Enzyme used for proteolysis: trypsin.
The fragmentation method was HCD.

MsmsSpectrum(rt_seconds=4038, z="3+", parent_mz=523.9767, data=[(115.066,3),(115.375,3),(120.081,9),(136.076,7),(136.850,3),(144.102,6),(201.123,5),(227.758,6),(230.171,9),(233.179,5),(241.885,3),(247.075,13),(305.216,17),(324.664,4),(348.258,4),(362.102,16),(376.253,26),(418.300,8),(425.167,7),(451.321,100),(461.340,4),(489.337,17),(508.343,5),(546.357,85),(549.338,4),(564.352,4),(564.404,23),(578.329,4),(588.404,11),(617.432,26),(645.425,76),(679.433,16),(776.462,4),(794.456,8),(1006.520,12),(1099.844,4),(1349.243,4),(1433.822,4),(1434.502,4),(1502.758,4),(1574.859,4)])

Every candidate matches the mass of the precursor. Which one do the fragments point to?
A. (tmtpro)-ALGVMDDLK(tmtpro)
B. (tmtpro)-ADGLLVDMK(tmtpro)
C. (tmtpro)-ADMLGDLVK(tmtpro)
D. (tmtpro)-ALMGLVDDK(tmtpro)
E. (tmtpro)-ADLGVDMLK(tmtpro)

Choose A, (tmtpro)-ALGVMDDLK(tmtpro). Matches among the b and y ions: 10 for A, 2 for B, 2 for C, 3 for D and 4 for E.

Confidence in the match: 99%
Fragment ions:
247.075 internal MD
305.216 intact tag
348.258 a1
362.102 internal MDD
376.253 b1
451.321 y1
461.340 a2
489.337 b2
546.357 b3
564.404 y2
617.432 a4
645.425 b4
679.433 y3
776.462 b5
794.456 y4
1006.520 b7